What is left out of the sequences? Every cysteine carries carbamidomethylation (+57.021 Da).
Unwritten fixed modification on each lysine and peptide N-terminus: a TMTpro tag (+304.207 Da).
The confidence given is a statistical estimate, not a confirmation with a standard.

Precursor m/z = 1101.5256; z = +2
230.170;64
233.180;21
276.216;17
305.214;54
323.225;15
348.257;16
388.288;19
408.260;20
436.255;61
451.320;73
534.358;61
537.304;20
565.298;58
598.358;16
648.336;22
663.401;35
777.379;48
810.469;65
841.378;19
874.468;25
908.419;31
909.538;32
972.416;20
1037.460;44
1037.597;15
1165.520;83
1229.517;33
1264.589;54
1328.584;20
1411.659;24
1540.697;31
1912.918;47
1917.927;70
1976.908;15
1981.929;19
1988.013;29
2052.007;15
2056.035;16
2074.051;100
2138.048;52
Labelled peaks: intact tag 305.21, a(1) 408.26, b(1) 436.26, y(1) 451.32, y(2)-CH4SO 534.36, a(2) 537.30, b(2) 565.30, y(2) 598.36, b(3)-CH4SO 648.34, y(3)-CH4SO 663.40, b(4)-CH4SO 777.38, y(4)-CH4SO 810.47, b(4) 841.38, y(4) 874.47, b(5)-CH4SO 908.42, y(5)-CH4SO 909.54, b(5) 972.42, b(6)-CH4SO 1037.46, y(6)-CH4SO 1037.60, b(7)-CH4SO 1165.52, b(7) 1229.52, b(8)-CH4SO 1264.59, b(8) 1328.58, b(9)-CH4SO 1411.66, b(10)-CH4SO 1540.70
Possible sequences:
1. MEM(+15.99)EMEQVFEM(+15.99)K 95%
Molecular formula: C81[13C]14H154N16[15N]4O30S4
Precursor mass error: -0.3 ppm
Intensity explained: 65%
Species: Homo sapiens

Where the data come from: The sample is from Homo sapiens. Proteins were digested with trypsin. Measured on Q Exactive HF-X. Fragments with a clear isotope pattern were recalculated as singly charged ions.